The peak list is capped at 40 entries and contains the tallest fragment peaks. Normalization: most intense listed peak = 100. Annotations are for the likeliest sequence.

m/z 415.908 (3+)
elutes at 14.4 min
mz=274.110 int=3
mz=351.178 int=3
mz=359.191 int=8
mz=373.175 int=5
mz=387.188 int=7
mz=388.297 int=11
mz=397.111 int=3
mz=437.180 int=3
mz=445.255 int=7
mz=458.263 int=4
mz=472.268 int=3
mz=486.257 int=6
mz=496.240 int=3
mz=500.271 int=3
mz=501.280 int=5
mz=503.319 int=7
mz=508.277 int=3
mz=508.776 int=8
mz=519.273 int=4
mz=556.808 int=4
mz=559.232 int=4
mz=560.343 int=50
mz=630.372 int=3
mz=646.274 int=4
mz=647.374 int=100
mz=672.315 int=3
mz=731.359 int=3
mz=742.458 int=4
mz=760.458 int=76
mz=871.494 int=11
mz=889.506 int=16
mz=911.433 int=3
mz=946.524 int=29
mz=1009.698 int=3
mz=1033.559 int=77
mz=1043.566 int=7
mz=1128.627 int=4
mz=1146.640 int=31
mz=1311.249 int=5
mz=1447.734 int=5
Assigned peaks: 647.374: y6, 1033.559: y10, 760.458: y7, 560.343: y5, 1146.640: y11, 946.524: y9, 889.506: y8, 871.494: y8-H2O, 388.297: y3, 387.188: int(LSGE), 445.255: y8^2, 503.319: y4, 486.257: b5, 373.175: int(LSGD), 1128.627: y11-H2O, 458.263: a5, 508.277: y10-H2O^2
Possible peptides:
1. VLSGELSGDLKK [99%]
Chemical formula: C54H96N14O19; Calculated mass: 1244.6976 Da; Explained intensity: 83%; Backbone bonds with an ion: 9 of 11; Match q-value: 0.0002; Precursor neutral mass: 1244.702 Da

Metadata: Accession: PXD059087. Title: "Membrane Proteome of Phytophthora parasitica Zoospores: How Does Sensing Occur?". Sample organism: Phytophthora nicotianae. Experimental condition: material: zoospore flagella membrane fraction; time: zoospore stage; medium: V8 liquid medium, then 2% water agar for 7 days, zoospores released in water; extract: membrane-enriched (Mem-PER), SDS-PAGE gel band in-gel tryptic digest. Proteolytic enzyme: trypsin. Spectra from timsTOF Pro.